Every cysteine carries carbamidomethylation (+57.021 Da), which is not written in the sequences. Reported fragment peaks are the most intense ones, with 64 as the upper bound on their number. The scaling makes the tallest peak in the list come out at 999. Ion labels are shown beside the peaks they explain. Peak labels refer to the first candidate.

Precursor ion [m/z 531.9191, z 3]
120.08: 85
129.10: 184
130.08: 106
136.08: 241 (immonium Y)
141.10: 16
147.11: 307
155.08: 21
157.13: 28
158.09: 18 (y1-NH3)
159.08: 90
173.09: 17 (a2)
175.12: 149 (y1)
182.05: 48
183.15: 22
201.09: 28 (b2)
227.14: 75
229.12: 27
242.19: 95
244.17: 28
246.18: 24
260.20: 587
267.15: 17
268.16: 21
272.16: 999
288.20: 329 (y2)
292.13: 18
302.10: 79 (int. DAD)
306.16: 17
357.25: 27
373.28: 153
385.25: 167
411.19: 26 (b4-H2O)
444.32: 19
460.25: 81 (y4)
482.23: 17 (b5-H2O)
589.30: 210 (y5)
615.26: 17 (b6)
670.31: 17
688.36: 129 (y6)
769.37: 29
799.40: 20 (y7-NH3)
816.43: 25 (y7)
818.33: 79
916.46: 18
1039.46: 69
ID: EAIDADYQVEGDLR
Est. probability: 99%
Other candidates: nothing close
Modified residues: none
Monoisotopic mass: 1592.7318 Da
Precursor error: +2.3 ppm
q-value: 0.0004
Precursor neutral mass: 1592.735 Da

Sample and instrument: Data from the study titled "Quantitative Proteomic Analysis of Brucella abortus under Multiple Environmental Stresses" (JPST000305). Origin (species): Brucella abortus. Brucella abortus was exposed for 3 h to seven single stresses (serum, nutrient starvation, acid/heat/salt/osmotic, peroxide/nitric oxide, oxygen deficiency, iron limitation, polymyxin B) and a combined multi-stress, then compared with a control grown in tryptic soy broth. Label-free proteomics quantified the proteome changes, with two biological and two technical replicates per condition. Conditions of this sample: strain: 104-M; material: cells. Peptides were produced with trypsin as the protease. Instrument used: Q Exactive.